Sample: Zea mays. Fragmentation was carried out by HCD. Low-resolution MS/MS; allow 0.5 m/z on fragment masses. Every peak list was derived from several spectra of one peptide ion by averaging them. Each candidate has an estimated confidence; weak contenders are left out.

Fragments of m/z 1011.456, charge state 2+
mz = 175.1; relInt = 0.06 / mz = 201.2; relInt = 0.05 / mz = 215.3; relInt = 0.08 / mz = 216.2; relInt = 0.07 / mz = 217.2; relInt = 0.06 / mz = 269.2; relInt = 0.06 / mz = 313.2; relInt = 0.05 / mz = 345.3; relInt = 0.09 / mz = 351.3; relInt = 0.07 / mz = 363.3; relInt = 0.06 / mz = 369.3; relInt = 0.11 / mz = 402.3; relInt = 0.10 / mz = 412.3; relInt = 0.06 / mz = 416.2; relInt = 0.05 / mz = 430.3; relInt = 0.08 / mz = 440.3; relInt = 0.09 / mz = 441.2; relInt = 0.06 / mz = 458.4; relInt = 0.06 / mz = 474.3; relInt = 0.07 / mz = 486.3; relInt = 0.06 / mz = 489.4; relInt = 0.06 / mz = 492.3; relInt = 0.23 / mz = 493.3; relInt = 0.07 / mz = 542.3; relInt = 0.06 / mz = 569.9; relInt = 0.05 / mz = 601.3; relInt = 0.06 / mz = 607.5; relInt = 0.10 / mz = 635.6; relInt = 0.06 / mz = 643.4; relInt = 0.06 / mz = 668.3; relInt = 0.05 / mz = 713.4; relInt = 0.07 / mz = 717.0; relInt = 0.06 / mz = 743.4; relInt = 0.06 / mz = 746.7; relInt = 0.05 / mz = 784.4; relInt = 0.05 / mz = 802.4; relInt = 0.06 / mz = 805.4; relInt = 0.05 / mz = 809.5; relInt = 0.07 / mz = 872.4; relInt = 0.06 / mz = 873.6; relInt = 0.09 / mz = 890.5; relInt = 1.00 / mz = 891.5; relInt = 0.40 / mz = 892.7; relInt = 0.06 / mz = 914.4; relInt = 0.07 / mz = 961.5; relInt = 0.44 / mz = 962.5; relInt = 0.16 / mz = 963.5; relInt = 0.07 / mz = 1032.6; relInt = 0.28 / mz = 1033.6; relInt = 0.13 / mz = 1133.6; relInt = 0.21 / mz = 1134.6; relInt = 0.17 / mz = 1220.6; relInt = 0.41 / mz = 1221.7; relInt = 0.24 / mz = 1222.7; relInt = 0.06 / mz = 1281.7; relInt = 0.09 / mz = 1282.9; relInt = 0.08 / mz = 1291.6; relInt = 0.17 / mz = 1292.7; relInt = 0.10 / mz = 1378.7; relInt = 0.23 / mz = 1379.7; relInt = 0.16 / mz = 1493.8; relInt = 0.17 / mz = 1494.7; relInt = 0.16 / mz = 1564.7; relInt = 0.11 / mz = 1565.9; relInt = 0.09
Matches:
* EISGAADSASTAAPWDETSR: firm, 99%
Modified residues: none; Elemental formula: C83H128N24O35; Calculated mass: 2020.8974 Da; Order taken from the database: E1-A5, P14-W15, T18-S19
Annotation: {"175.1": "y_1", "363.3": "y_3", "492.3": "y_4", "607.5": "y_5", "890.5": "y_7", "961.5": "y_8", "1032.6": "y_9", "1133.6": "y_10", "1220.6": "y_11", "1291.6": "y_12", "1378.7": "y_13", "1493.8": "y_14", "1564.7": "y_15", "458.4": "b_5", "802.4": "b_9", "345.3": "y_3-H2O", "474.3": "y_4-H2O", "809.5": "y_16-H2O++", "313.2": "b_3-NH3", "369.3": "b_4-H2O", "440.3": "b_5-H2O", "713.4": "b_8-H2O", "784.4": "b_9-H2O", "215.3": "a_2", "430.3": "a_5", "493.3": "y_4 iso1", "891.5": "y_7 iso1", "962.5": "y_8 iso1", "1033.6": "y_9 iso1", "1134.6": "y_10 iso1", "1221.7": "y_11 iso1", "1292.7": "y_12 iso1", "1379.7": "y_13 iso1", "1494.7": "y_14 iso1", "1565.9": "y_15 iso1"}